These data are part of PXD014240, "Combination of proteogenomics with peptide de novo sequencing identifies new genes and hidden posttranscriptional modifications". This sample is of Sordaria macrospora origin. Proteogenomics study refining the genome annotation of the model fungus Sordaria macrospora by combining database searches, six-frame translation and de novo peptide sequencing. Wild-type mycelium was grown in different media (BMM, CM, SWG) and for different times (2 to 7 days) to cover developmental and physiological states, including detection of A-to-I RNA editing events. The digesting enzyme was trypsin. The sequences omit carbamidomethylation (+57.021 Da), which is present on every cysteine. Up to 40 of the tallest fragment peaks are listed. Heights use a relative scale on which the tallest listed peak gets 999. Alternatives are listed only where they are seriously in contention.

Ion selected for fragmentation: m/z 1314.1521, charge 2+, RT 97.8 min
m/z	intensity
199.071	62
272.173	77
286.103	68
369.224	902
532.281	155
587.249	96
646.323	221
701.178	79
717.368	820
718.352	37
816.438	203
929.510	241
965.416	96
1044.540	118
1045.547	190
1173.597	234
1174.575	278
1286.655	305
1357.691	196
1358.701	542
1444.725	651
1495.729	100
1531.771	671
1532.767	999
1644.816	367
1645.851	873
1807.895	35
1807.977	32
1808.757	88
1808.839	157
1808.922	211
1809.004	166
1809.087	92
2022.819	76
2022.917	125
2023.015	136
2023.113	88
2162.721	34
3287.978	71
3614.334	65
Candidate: LSSESTSQYLSSALEDIVANYPPR, 0.99
Modified residues: none
Formula: C114H179N29O42
Calculated mass: 2626.2762 Da
Cleavages seen: 16 of 23
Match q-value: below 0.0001
Source protein: Uncharacterized protein (SMACR_08024, A0A8S8ZP61)
Protein positions: 18-41
What each peak is:
* 272.173 = y2 +PR
* 369.224 = y3 +P
* 532.281 = y4 +Y
* 646.323 = y5 +N
* 717.368 = y6 +A
* 816.438 = y7 +V
* 929.510 = y8 +I
* 1044.540 = y9 +D
* 1173.597 = y10 +E
* 1286.655 = y11 +L
* 1357.691 = y12 +A
* 1444.725 = y13 +S
* 1531.771 = y14 +S
* 1644.816 = y15 +L
* 1807.895 = y16 +Y
* 2023.015 = y18 +SQ
* 965.416 = b9-H2O
* 1532.767 = y14 M+1